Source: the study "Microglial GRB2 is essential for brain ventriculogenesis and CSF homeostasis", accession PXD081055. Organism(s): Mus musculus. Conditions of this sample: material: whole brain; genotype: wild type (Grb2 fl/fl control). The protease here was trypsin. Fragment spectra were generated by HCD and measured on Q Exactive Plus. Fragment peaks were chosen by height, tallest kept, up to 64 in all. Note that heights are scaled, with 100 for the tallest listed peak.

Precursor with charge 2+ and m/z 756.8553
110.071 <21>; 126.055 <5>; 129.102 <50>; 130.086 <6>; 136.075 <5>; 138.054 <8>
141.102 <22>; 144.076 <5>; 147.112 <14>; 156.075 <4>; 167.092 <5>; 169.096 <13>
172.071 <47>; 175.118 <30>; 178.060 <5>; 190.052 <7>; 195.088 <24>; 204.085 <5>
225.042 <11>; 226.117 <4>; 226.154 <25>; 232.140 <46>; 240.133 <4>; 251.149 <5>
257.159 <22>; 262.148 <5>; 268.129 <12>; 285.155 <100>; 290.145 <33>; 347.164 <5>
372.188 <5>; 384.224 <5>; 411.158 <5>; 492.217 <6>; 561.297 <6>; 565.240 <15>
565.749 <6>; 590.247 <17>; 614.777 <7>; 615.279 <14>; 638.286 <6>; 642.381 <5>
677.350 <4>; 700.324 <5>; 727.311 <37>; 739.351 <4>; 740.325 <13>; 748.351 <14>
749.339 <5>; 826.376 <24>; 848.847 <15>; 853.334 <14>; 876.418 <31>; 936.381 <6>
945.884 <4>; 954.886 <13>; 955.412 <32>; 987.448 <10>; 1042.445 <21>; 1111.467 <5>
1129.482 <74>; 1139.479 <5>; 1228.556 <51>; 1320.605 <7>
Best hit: NGLVSSEVHNEDGR, almost certain, 99%
Modifications: none
Formula: C60H97N21O25
Backbone bonds with an ion: 11 of 13
Source protein: Transmembrane protein 106B (Tmem106b, Q80X71)
Position in protein: 29-42
Protein's organism: Mus musculus
Observed mass: 1511.696 Da
Order taken from the database: N1-G2, N10-E11
Peak identities:
110.071 immonium H
144.076 a2
172.071 b2
175.118 y1
232.140 y2
257.159 a3
268.129 b3-NH3
285.155 b3
347.164 y3
384.224 b4
565.240 y10++
590.247 y5
614.777 y11++
727.311 y6
748.351 precursor-NH3++
826.376 y7
955.412 y8
1042.445 y9
1111.467 y10-H2O
1129.482 y10
1228.556 y11